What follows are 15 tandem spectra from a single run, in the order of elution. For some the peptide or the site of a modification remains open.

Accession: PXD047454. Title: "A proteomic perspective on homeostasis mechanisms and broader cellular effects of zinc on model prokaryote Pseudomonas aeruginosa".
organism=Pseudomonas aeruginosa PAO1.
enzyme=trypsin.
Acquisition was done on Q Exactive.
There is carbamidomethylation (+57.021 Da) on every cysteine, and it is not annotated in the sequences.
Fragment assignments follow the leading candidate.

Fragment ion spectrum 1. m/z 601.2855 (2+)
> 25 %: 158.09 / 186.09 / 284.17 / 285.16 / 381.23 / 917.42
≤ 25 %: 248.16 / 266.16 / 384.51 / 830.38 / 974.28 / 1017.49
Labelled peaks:
| m/z | ion |
|---|---|
| 284.17 | y2 +HK |
| 830.38 | y7 |
| 917.42 | y8 +S |
| 186.09 | b2 +NA |
| 285.16 | b3 +V |
| 266.16 | y2-H2O |
| 158.09 | a2 |
Best match: NAVSCGSIEHK
Match confidence: 90%
PTMs: only the fixed ones
Precursor mass error: +0.6 ppm
Explained intensity: 81%

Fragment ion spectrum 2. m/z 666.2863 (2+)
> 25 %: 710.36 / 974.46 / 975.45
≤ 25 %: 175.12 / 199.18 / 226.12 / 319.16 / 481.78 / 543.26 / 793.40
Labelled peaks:
| m/z | ion |
|---|---|
| 175.12 | y1 +R |
| 710.36 | y5 |
| 793.40 | y6-CH4SO |
Best match: SNGSEM(ox)PQFYR
Match confidence: 60%

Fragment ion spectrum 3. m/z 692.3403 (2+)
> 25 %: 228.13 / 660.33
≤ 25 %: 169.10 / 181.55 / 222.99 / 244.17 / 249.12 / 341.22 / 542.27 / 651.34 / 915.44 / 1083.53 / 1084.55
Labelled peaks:
| m/z | ion |
|---|---|
| 244.17 | y2 +PK |
| 228.13 | b2 +LN |
| 341.22 | b3 +I |
Best match: LNIDENQDTPPK
Match confidence: 90%
PTMs: none
Precursor mass error: -1.2 ppm
Explained intensity: 23%

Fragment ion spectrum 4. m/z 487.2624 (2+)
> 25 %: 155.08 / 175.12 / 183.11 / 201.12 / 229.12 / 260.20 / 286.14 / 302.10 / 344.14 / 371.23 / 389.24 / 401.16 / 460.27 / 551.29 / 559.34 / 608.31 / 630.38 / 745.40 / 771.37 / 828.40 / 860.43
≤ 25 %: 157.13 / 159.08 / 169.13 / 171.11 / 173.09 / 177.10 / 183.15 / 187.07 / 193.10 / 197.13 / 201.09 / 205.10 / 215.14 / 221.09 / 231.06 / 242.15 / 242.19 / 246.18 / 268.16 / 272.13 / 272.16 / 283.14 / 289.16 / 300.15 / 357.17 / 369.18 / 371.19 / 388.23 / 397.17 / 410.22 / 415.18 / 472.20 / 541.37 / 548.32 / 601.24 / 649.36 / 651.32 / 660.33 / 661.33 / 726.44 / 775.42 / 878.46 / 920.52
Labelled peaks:
| m/z | ion |
|---|---|
| 260.20 | y2 +LK |
| 389.24 | y3 +E |
| 460.27 | y4 +A |
| 559.34 | y5 +V |
| 630.38 | y6 +A |
| 745.40 | y7 +D |
| 860.43 | y8 +D |
| 229.12 | b2 +LD |
| 344.14 | b3 +D |
| 415.18 | b4 +A |
| 242.19 | y2-H2O |
| 397.17 | b4-H2O |
| 201.12 | a2 |
| 159.08 | int(DA-CO) |
| 171.11 | int(AV) |
| 173.09 | int(AE-CO) |
| 187.07 | int(DA) |
| 201.09 | int(AE) |
| 231.06 | int(DD) |
| 242.15 | int(AVA) |
| 286.14 | int(DAV) |
| 300.15 | int(VAE) |
| 302.10 | int(DDA) |
| 357.17 | int(DAVA) |
| 401.16 | int(DDAV) |
Best match: LDDAVAELK
Match confidence: 99%
PTMs: none
Precursor mass error: -2.6 ppm
Explained intensity: 55%
Another precursor seems to contribute: FGYGYVNR (2+, m/z 488.24): y1 175.12, b2 205.10, y2 289.16, y3 388.23, y4 551.29, y5 608.31, y6 771.37, y7 828.40

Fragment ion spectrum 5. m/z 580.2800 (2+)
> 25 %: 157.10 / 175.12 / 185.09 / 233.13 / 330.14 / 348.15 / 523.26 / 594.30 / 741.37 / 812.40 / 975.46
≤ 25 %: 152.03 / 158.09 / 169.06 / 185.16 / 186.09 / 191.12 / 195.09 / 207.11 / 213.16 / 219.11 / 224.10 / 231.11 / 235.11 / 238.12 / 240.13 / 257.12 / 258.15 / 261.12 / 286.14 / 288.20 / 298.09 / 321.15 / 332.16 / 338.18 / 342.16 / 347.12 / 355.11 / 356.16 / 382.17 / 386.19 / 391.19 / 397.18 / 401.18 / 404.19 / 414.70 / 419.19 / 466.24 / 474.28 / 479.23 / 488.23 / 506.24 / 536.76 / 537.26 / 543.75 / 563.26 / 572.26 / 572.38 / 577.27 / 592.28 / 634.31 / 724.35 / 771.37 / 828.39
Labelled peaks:
| m/z | ion |
|---|---|
| 175.12 | y1 +R |
| 338.18 | y2 +Y |
| 466.24 | y3 +Q |
| 523.26 | y4 +G |
| 594.30 | y5 +A |
| 741.37 | y6 +F |
| 812.40 | y7 +A |
| 975.46 | y8 +Y |
| 488.23 | y8^2 |
| 536.76 | y9^2 +P |
| 185.09 | b2 +SP |
| 348.15 | b3 +Y |
| 419.19 | b4 +A |
| 158.09 | y1-NH3 |
| 321.15 | y2-NH3 |
| 506.24 | y4-NH3 |
| 577.27 | y5-NH3 |
| 724.35 | y6-NH3 |
| 330.14 | b3-H2O |
| 401.18 | b4-H2O |
| 157.10 | a2 |
| 391.19 | a4 |
| 186.09 | int(GQ) |
| 191.12 | int(AF-CO) |
| 207.11 | int(YA-CO) |
| 219.11 | int(AF) |
| 233.13 | int(PY-CO) |
| 235.11 | int(YA) |
| 257.12 | int(AGQ) |
| 261.12 | int(PY) |
| 332.16 | int(PYA) |
| 382.17 | int(YAF) |
| 404.19 | int(FAGQ) |
| 479.23 | int(PYAF) |
| 537.26 | y9^2 iso1 |
Best match: SPYAFAGQYR
Match confidence: 99%
PTMs: none
Precursor mass error: -0.3 ppm
Explained intensity: 85%

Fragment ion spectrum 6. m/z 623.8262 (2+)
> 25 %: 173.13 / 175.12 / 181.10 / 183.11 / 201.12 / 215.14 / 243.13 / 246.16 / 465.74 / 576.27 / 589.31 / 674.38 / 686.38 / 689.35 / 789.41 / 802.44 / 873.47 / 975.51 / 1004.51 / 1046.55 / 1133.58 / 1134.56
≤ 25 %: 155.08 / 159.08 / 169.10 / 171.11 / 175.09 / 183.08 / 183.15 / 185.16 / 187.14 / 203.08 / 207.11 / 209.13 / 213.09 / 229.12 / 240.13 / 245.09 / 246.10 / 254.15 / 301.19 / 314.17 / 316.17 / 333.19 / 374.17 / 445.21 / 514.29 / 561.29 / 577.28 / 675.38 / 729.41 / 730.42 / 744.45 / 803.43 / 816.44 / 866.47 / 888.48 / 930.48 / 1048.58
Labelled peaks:
| m/z | ion |
|---|---|
| 175.12 | y1 +R |
| 246.16 | y2 +A |
| 576.27 | y5 +SQD |
| 689.35 | y6 +L |
| 802.44 | y7 +I |
| 873.47 | y8 +A |
| 1004.51 | y9 +M |
| 243.13 | b2 +LE |
| 374.17 | b3 +M |
| 445.21 | b4 +A |
| 215.14 | a2 |
| 173.13 | int(LS-CO) |
| 183.11 | int(LS-H2O) |
| 201.12 | int(LS) |
| 203.08 | int(MA) |
| 316.17 | int(MAI) |
Best match: LEMAILSQDAR
Match confidence: 99%
PTMs: none
Precursor mass error: -0.7 ppm
Explained intensity: 49%

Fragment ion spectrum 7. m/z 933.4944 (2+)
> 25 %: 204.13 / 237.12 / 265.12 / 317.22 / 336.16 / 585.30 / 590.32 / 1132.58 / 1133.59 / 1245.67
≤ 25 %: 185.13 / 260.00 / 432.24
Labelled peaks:
| m/z | ion |
|---|---|
| 204.13 | y2 +GK |
| 317.22 | y3 +L |
| 432.24 | y4 +D |
| 590.32 | y6 +GT |
| 1132.58 | y11 |
| 1245.67 | y12 +I |
| 265.12 | b2 +TY |
| 336.16 | b3 +A |
| 237.12 | a2 |
| 1133.59 | y11 iso1 |
Best match: TYAATLIKDEAVGTDLGK
Match confidence: 90%
PTMs: none
Precursor mass error: -2.1 ppm
Explained intensity: 91%

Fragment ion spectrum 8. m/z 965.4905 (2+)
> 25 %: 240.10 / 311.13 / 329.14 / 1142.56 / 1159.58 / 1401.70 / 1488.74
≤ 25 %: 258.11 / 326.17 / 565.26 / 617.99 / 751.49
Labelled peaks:
| m/z | ion |
|---|---|
| 1159.58 | y11 |
| 1401.70 | y13 +EL |
| 1488.74 | y14 +S |
| 258.11 | b2 +EQ |
| 329.14 | b3 +A |
| 1142.56 | y11-NH3 |
| 240.10 | b2-H2O |
| 311.13 | b3-H2O |
Best match: EQALSELQEQSGLGEALK
Match confidence: 90%
PTMs: none
Precursor mass error: -1.4 ppm
Explained intensity: 82%

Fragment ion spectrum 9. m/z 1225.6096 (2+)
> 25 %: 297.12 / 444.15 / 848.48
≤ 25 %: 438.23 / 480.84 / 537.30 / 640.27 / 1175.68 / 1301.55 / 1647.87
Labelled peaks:
| m/z | ion |
|---|---|
| 438.23 | y3 +QYK |
| 537.30 | y4 +V |
| 848.48 | y7 +PLT |
| 1175.68 | y10 +VEV |
| 297.12 | b3-NH3 |
| 444.15 | b4-NH3 |
Best match: QGQM(ox)LTEDENIVEVPLTVQYK
Match confidence: 60%

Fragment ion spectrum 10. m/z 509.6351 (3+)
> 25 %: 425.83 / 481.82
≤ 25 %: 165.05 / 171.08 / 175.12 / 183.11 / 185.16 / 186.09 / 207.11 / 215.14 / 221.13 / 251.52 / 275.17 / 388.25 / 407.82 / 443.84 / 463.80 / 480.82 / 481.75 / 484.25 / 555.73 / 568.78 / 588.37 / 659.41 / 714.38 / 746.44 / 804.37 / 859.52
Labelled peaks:
| m/z | ion |
|---|---|
| 275.17 | y3 +GAK |
| 388.25 | y4 +L |
| 588.37 | y6 +SI |
| 659.41 | y7 +A |
| 746.44 | y8 +S |
| 859.52 | y9 +L |
| 484.25 | b6 |
Best match: AGAVNAALLSASILGAK
Match confidence: 90%
PTMs: none
Precursor mass error: +0.4 ppm
Explained intensity: 22%

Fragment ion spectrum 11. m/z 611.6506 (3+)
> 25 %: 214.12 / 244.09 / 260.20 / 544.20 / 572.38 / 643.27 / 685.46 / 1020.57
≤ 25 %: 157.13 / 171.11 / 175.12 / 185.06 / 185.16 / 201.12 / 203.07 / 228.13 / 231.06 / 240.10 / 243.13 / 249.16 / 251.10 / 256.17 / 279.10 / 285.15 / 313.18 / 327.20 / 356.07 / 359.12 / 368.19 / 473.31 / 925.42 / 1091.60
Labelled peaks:
| m/z | ion |
|---|---|
| 260.20 | y2 +LK |
| 473.31 | y4 +NV |
| 572.38 | y5 +V |
| 685.46 | y6 +I |
| 1020.57 | y9 +GDY |
| 1091.60 | y10 +A |
| 231.06 | b2 +DD |
| 359.12 | b3 +Q |
| 544.20 | b5 +QG |
| 643.27 | b6 +V |
| 203.07 | a2 |
| 171.11 | int(VA) |
| 214.12 | int(VN) |
| 228.13 | int(VAG) |
| 244.09 | int(DQ) |
| 251.10 | int(DY-CO) |
| 256.17 | int(GVV) |
| 279.10 | int(DY) |
| 285.15 | int(QGV) |
| 327.20 | int(IVN) |
Best match: DDQQGVVAGDYIVNVLK
Match confidence: 99%
PTMs: none
Precursor mass error: -0.9 ppm
Explained intensity: 78%

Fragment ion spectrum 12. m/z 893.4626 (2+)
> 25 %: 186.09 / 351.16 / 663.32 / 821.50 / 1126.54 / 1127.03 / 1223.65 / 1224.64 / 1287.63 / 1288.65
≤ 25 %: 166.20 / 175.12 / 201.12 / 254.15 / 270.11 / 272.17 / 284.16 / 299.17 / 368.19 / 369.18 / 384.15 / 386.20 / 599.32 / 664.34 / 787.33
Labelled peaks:
| m/z | ion |
|---|---|
| 175.12 | y1 +R |
| 663.32 | y5 |
| 1287.63 | y11 |
| 186.09 | b2 +GQ |
| 299.17 | b3 +L |
| 386.20 | b4 +S |
| 599.32 | y5-CH4SO |
| 368.19 | b4-H2O |
Best match: GQLSIPDLEGLPPM(ox)FR
Match confidence: 90%
PTMs: oxidation on M14
Precursor mass error: -1.4 ppm
Explained intensity: 32%

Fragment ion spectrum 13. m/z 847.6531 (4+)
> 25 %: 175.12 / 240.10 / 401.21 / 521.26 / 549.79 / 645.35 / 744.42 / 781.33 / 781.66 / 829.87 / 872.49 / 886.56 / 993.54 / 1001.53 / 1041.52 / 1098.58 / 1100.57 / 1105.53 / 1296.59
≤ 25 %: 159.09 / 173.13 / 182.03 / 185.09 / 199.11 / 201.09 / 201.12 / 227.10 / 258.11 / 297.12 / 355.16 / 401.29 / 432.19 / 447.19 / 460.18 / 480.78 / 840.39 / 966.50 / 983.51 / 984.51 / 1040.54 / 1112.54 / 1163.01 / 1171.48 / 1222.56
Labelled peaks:
| m/z | ion |
|---|---|
| 175.12 | y1 +R |
| 401.29 | y3 +II |
| 645.35 | y5 +ED |
| 744.42 | y6 +V |
| 872.49 | y7 +Q |
| 1001.53 | y8 +E |
| 1098.58 | y9 +P |
| 549.79 | y9^2 |
| 258.11 | b2 +EQ |
| 983.51 | y8-H2O |
| 984.51 | y8-NH3 |
| 1222.56 | y21-H2O^2 |
| 240.10 | b2-H2O |
| 297.12 | b3-H2O |
| 460.18 | b4-H2O |
| 355.16 | int(PEQ) |
Best match: EQGYLTYAEVNDHLPEDISDPEQVEDIIR
Match confidence: 90%
PTMs: none
Precursor mass error: +1.3 ppm
Explained intensity: 38%

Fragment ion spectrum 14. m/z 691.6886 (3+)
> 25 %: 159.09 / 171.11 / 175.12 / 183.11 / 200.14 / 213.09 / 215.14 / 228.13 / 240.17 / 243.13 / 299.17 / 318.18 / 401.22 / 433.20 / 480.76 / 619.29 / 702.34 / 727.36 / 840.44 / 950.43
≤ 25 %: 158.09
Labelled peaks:
| m/z | ion |
|---|---|
| 318.18 | y3 +NGK |
| 433.20 | y4 +D |
| 619.29 | y5 +W |
| 950.43 | y8 +TET |
| 243.13 | b2 +IE |
| 727.36 | b6 |
| 840.44 | b7 +L |
| 215.14 | a2 |
| 171.11 | int(AV) |
| 200.14 | int(NL-CO) |
| 228.13 | int(NL) |
| 159.09 | imm(W) |
Best match: IEQNLELLAVTETWDNGK
Match confidence: 90%
PTMs: none
Precursor mass error: +0.7 ppm
Explained intensity: 65%

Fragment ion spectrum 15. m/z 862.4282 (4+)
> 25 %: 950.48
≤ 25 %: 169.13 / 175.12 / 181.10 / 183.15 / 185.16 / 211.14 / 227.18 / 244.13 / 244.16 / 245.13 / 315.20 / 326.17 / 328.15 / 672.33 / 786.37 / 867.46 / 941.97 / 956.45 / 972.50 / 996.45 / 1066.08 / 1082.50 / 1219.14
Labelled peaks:
| m/z | ion |
|---|---|
| 244.16 | y2 +PK |
| 786.37 | y7 |
| 950.48 | y17^2 |
| 972.50 | y26^3 |
| 941.97 | y17-NH3^2 |
| 244.13 | int(GVS) |
| 328.15 | int(PTE) |
Best match: QCGVSFLDSPTEILPAALHYLGYKPDTDNPK
Match confidence: 60%